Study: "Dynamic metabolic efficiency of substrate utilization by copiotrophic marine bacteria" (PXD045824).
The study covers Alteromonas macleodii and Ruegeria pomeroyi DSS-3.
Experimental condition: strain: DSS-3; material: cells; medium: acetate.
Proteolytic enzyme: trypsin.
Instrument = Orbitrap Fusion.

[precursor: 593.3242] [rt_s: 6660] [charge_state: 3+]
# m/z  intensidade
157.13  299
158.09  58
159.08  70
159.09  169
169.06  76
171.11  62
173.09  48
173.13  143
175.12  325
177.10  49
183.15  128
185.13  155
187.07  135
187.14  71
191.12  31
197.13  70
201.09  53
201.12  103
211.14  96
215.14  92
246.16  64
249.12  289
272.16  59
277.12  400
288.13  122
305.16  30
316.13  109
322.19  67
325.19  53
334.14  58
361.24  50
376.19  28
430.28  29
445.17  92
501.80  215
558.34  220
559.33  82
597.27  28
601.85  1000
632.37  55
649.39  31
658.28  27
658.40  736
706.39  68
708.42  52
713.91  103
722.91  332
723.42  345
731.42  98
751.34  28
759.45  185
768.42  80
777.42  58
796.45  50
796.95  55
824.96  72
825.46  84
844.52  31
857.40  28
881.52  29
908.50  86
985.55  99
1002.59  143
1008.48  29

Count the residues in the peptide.
The peptide is 15 residues long.

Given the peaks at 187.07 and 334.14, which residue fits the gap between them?
The distance between the peaks is 147.07, which fits the residue mass of phenylalanine (F), 147.07.

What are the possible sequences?
EGFELSISRPQVLFR
Probability: 99%
Could also be: none found

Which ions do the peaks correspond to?
175.12 [y1], 322.19 [y2], 759.45 [y6], 1002.59 [y8], 501.80 [y8(2+)], 558.34 [y9(2+)], 601.85 [y10(2+)], 658.40 [y11(2+)], 722.91 [y12(2+)], 796.45 [y13(2+)], 824.96 [y14(2+)], 187.07 [b2], 334.14 [b3], 158.09 [y1-17], 305.16 [y2-17], 985.55 [y8-17], 649.39 [y11-18(2+)], 713.91 [y12-18(2+)], 169.06 [b2-18], 316.13 [b3-18], 445.17 [b4-18], 159.08 [a2], 173.13 [internal LS-28], 201.12 [internal LS], 249.12 [internal FE-28], 277.12 [internal FE], 325.19 [internal PQV], 723.42 [y12(2+)+i], 796.95 [y13(2+)+i], 825.46 [y14(2+)+i]

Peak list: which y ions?
y1, y2, y6, y8, y9, y10, y11, y12, y13 and y14.

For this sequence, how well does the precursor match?
With a calculated m/z of 593.3247, the error comes to -0.8 ppm.

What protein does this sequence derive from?
Large ribosomal subunit assembly factor BipA (typA, Q5LRU3, Ruegeria pomeroyi), residues 377 to 391.

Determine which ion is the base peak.
Ion: y10(2+). m/z: 601.85. Corresponds to the last 10 residues (SISRPQVLFR), charge 2+.